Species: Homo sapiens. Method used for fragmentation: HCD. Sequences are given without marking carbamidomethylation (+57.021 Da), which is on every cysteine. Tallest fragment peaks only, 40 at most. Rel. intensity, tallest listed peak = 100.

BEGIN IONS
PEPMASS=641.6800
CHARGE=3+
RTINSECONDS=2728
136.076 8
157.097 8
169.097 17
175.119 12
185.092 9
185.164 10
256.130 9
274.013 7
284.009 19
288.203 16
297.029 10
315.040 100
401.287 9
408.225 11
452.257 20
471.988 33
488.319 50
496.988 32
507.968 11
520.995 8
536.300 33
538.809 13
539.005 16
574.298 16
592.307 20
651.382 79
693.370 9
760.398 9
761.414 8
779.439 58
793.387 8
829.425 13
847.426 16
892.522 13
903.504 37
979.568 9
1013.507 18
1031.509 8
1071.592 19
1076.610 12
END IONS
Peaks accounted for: y5 (651.382) | y6 (779.439) | y4 (488.319) | b7 (592.307) | b12-H2O (1013.507) | internal PA (169.097) | b10 (847.426) | y2 (288.203) | b7-H2O (574.298) | y7 (892.522) | y9++ (538.809) | b10-H2O (829.425) | y1 (175.119) | y9 (1076.610) | b5 (408.225) | b9 (760.398) | internal PS (185.092) | y3 (401.287) | internal SPA (256.130) | b12 (1031.509) | imm(Y) (136.076) | b2 (157.097)
Proposed peptide: VGGPPPSPASPSIQYSILR, probability 99%
Mods: none; Formula: C87H139N23O26; Monoisotopic mass: 1922.0262 Da; Precursor mass error: -4.2 ppm; Intensity explained: 52%; From protein: Reticulon-1 (RTN1, Q16799); Location: 437-455; Taxon: Homo sapiens